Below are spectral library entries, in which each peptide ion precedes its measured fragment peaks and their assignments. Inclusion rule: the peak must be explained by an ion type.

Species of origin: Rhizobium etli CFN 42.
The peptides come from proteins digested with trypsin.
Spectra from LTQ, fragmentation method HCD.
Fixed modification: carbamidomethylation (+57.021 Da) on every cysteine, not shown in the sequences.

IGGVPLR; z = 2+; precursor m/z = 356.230
143.118 40 a2
158.093 78 y1-NH3
171.113 87 b2
175.119 689 y1
228.135 137 b3
368.230 252 y3-NH3
385.257 270 y3
541.347 205 y5
598.368 999 y6
Match confidence: 98%

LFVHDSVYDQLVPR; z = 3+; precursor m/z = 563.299
110.072 106 H immonium
120.081 197 F immonium
136.076 922 Y immonium
175.119 305 y1
233.165 161 a2
244.093 171 int DQ
255.146 169 y2-NH3
272.172 831 y2
279.098 237 int YD
371.241 952 y3
484.325 999 y4
538.757 111 b9^2+
595.358 383 y5-NH3
612.318 132 b5
612.385 523 y5
681.337 172 b6-H2O
699.348 328 b6
710.385 195 y6-NH3
727.412 573 y6
770.424 149 a7
780.406 480 b7-H2O
798.416 683 b7
890.475 216 y7
961.480 247 b8
1076.504 254 b9
1204.566 247 b10
Match confidence: 99%

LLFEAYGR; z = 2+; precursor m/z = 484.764
120.081 999 F immonium
136.076 193 Y immonium
175.119 707 y1
199.181 652 a2
227.176 234 b2
466.242 422 y4
595.284 348 y5
742.351 894 y6
Match confidence: 98%

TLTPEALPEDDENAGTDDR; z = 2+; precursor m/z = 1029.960
175.119 90 y1
187.144 86 a2
199.108 19 int TP
215.139 112 b2
227.103 108 int PE
290.147 82 y2
298.140 305 int PEA
316.187 35 b3
399.188 62 int TPEA
411.225 120 int PEAL
595.308 64 b6-H2O
613.321 35 b6
667.263 35 y12^2+
708.395 64 b7-H2O
726.406 38 b7
872.372 64 y16^2+
877.366 67 y8
992.389 48 y9
1107.422 40 y10
1236.463 21 y11
1315.497 19 y12-H2O
1316.495 21 y12-NH3
1333.516 999 y12
1446.598 101 y13
1517.639 67 y14
1743.726 46 y16
1744.729 62 y16 isotope
Match confidence: 99%

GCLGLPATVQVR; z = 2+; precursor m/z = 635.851
175.119 34 y1
218.060 114 b2
331.144 36 b3
360.171 20 a4
385.730 50 y7^2+
388.166 96 b4
473.255 114 a5
501.250 46 b5
602.362 23 y5
673.400 23 y6
753.429 20 y7-NH3
770.453 999 y7
883.538 47 y8
940.559 202 y9
1053.643 65 y10
Match confidence: 99%

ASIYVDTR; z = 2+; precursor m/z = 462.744
131.082 76 a2
136.076 166 Y immonium
159.077 79 b2
175.119 172 y1
249.160 137 int IY-CO
254.151 190 b3-H2O
276.167 761 y2
277.155 48 int IY
391.194 136 y3
490.263 360 y4
653.327 999 y5
766.411 212 y6
853.444 61 y7
Match confidence: 99%